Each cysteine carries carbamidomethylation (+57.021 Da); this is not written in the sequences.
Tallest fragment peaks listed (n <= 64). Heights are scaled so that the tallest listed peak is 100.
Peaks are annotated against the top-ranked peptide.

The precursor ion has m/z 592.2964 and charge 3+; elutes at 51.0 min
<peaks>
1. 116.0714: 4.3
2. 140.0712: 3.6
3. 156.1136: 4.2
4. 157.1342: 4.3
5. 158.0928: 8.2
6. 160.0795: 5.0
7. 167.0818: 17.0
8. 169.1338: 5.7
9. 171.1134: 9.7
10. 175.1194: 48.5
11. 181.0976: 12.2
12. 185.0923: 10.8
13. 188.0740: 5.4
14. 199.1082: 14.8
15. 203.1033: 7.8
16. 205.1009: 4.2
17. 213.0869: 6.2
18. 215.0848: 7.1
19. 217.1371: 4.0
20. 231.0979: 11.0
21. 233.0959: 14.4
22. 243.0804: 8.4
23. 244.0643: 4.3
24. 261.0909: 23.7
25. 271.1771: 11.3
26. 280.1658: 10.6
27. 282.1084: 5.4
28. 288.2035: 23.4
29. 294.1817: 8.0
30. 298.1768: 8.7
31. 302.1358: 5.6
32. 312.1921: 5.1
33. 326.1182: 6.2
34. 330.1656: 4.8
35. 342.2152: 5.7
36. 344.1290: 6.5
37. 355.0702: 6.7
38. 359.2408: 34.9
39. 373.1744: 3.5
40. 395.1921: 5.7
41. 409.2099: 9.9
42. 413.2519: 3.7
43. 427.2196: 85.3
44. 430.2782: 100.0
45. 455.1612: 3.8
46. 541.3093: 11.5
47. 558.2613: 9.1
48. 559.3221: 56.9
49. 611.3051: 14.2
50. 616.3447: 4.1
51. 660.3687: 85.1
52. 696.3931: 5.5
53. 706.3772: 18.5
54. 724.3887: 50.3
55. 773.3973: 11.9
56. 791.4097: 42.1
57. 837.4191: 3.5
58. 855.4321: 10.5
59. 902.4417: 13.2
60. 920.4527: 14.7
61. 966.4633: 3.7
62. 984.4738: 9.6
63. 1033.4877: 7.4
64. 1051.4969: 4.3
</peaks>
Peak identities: 158.0928 y(1)-NH3+, 167.0818 PS-H2O internal, 171.1134 a(2)+, 175.1194 y(1)+, 181.0976 b(2)-H2O+, 185.0923 PS internal, 199.1082 b(2)+, 203.1033 TE-CO internal, 205.1009 MT-CO internal, 213.0869 DP internal, 215.0848 MT-H2O internal, 231.0979 TE internal, 233.0959 MT internal, 243.0804 ME-H2O internal, 261.0909 ME internal, 271.1771 y(2)-NH3+, 280.1658 y(5)++, 288.2035 y(2)+, 294.1817 b(3)-H2O+, 298.1768 PSL internal, 302.1358 TEA internal, 312.1921 b(3)+, 330.1656 TLD internal, 342.2152 y(3)-NH3+, 359.2408 y(3)+, 373.1744 TEAA internal, 409.2099 b(4)-H2O+, 413.2519 y(4)-NH3+, 427.2196 b(4)+, 430.2782 y(4)+, 541.3093 y(5)-H2O+, 558.2613 PSLME internal, 559.3221 y(5)+, 611.3051 b(6)+, 660.3687 y(6)+, 696.3931 a(7)+, 706.3772 b(7)-H2O+, 724.3887 b(7)+, 773.3973 y(7)-H2O+, 791.4097 y(7)+, 837.4191 b(8)-H2O+, 855.4321 b(8)+, 902.4417 y(8)-H2O+, 920.4527 y(8)+, 966.4633 b(9)-H2O+, 984.4738 b(9)+, 1033.4877 y(9)-H2O+, 1051.4969 y(9)+
First choice: PTLDPSLMEMTEAALR
Probability: 99%
Alternative assignments: nothing close
PTMs: none | Chemical formula: C75H127N19O26S2 | Precursor error: +1.8 ppm | Share of listed intensity explained: 92% | Bonds covered: 13 of 15 | Protein's organism: Homo sapiens | Observed mass: 1773.867 Da | Stretches of unproven order: P1-T2, P5-S6

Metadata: Sample source (organism): Homo sapiens. The fragmentation method was HCD.